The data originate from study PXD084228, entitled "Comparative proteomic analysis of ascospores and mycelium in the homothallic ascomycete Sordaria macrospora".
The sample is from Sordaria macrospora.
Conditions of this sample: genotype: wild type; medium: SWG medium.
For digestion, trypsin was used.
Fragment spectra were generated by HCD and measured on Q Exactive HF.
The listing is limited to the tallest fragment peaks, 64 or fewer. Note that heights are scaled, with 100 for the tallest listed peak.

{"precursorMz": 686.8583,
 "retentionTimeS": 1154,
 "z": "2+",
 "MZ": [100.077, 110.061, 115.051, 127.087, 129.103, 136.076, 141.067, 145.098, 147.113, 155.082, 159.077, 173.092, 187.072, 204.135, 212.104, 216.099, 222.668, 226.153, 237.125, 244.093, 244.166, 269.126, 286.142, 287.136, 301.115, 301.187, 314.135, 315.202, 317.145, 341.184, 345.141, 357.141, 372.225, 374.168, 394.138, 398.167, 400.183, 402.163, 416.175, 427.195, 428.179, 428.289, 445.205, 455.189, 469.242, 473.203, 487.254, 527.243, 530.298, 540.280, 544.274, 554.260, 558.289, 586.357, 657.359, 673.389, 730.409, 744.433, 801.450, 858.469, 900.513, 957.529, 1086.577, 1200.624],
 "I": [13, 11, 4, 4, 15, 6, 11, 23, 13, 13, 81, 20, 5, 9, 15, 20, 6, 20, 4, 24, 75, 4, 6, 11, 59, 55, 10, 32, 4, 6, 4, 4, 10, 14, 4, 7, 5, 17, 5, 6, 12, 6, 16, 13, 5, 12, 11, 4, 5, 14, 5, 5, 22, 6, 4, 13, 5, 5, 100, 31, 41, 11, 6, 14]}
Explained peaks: y1 +K = 147.11, y2 +P = 244.17, y3 +A = 315.20, y4 +L = 428.29, y6 +SA = 586.36, y7 +S = 673.39, y8 +A = 744.43, y9 +G = 801.45, y10 +V = 900.51, y11 +E[+57.0215] = 1086.58, y13 +GG = 1200.62, b2 +AT = 173.09, b4 +GG = 287.14, b5 +E[+57.0215] = 473.20, y1-H2O = 129.10, y2-H2O = 226.15, b2-H2O = 155.08, b3-H2O = 212.10, b4-H2O = 269.13, b5-H2O = 455.19, b6-H2O = 554.26, a2 = 145.10, a5 = 445.21, internal GG = 115.05, internal TG-H2O = 141.07, internal TG = 159.08, internal TGG = 216.10, internal GE[+57.0215] = 244.09, internal E[+57.0215]V = 286.14, internal GGE[+57.0215] = 301.12, internal ASSA = 317.15, internal GGE[+57.0215]V = 400.18, internal TGGE[+57.0215] = 402.16
Sequences that fit:
* ATGGE[+57.0215]VGASSALAPK	75%
* something else	25%
Observed mass: 1371.702 Da